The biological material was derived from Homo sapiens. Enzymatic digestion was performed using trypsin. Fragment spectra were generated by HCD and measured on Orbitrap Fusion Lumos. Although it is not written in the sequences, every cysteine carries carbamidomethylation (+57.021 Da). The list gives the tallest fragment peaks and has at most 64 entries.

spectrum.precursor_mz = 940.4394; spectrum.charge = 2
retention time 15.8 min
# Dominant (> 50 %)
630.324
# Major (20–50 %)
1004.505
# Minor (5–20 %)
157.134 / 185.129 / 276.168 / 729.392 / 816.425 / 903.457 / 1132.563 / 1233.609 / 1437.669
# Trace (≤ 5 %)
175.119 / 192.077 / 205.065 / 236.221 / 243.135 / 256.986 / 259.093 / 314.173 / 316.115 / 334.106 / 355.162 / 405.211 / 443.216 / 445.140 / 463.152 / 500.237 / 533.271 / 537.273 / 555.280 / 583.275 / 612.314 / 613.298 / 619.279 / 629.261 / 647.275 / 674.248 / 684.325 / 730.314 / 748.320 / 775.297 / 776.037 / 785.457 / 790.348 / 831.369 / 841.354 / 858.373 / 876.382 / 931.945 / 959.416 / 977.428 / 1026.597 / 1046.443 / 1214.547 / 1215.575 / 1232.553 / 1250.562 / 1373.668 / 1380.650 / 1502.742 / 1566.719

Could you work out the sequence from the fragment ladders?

The neutral mass of the precursor (m/z 940.4394, 2+) is 1878.864 Da.

The y ladder begins at 19.018 (water plus a proton) and is read from the C-terminus:
y1 175.119: +156.101 = R
y2 276.168: +101.049 = T
y3 405.211: +129.043 = E
y4 533.271: +128.060 = Q
y5 630.324: +97.053 = P
y6 729.392: +99.068 = V
y7 816.425: +87.033 = S
y8 903.457: +87.032 = S
y9 1004.505: +101.048 = T
y10 1132.563: +128.058 = Q
y11 1233.609: +101.046 = T
y12 1380.650: +147.041 = M(+15.99)
y13 1437.669: +57.019 = G
y14 1566.719: +129.050 = E
What remains between the final y ion and the whole peptide (MH+)? 313.15 = an unread stretch

Reading from the N-terminal end, the b series starts at a proton (1.007):
b2 185.129: +184.122 = possibly A + L/I
b3 314.173: +129.044 = E
b4 443.216: +129.043 = E
b5 500.237: +57.021 = G
b6 647.275: +147.038 = M(+15.99)
b7 748.320: +101.045 = T
b8 876.382: +128.062 = Q
b9 977.428: +101.046 = T
b? 1250.562: +273.134 = possibly C(+57.02) + L/I

That gives [gap 184.122]EEGM(ox)TQTSSVPQETR; these steps do not settle the rest.

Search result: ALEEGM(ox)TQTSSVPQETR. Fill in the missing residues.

AL accounts for the 184.122 gap (calc. 184.121).
Whole peptide: calculated 1878.863 Da, measured 1878.864.

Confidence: firm
Peak assignments: a2 157.134, y1 175.119, b2 185.129, internal GM(ox) 205.065, internal LE 243.135, internal EE 259.093, y2 276.168, b3 314.173, internal EEG 316.115, internal EGM(ox) 334.106, internal PQE 355.162, y3 405.211, b4 443.216, internal EEGM(ox) 463.152, b5 500.237, y4 533.271, b6-64 583.275, y5-18 612.314, y5-17 613.298, a6 619.279, b6-18 629.261, y5 630.324, b6 647.275, b7-64 684.325, y6 729.392, b7-18 730.314, b7 748.320, y7 816.425, b8-18 858.373, b8 876.382, y8 903.457, b9-18 959.416, b9 977.428, y9 1004.505, b10-18 1046.443, y10 1132.563, b12-18 1232.553, y11 1233.609, b12 1250.562, y13-64 1373.668, y12 1380.650, y13 1437.669, y14 1566.719